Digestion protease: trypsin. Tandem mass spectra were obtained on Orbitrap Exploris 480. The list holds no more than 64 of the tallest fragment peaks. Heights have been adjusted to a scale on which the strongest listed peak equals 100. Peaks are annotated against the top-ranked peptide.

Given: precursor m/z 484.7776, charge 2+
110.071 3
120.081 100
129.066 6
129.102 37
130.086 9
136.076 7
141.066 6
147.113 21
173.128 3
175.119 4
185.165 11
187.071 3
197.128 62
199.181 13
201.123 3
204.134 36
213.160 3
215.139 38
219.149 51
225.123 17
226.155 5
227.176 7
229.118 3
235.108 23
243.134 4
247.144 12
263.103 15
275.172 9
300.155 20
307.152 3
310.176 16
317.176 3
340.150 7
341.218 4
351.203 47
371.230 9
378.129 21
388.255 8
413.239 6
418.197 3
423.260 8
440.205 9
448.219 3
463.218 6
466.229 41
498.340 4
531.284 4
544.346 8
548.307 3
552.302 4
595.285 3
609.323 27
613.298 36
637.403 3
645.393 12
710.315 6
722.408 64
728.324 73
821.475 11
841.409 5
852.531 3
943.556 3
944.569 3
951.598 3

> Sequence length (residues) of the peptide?
8 residues.

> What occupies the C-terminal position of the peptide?
Residue: lysine (K).

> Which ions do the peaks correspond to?
y(1) (147.11), y(2) (310.18), y(3) (423.26), y(4) (552.30), y(5) (609.32), y(6) (722.41), y(7) (821.48), b(2) (247.14), y(1)-H2O (129.10), y(1)-NH3 (130.09), a(2) (219.15), internal IGE (300.16), internal IGEL (413.24), internal GELY (463.22), immonium F (120.08), immonium Y (136.08)

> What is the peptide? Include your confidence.
FVIGELYK
Confidence in the match: 0.99

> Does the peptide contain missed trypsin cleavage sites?
The peptide contains none.

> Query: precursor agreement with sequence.
Since the calculated m/z is 484.7762, the error works out to +2.9 ppm.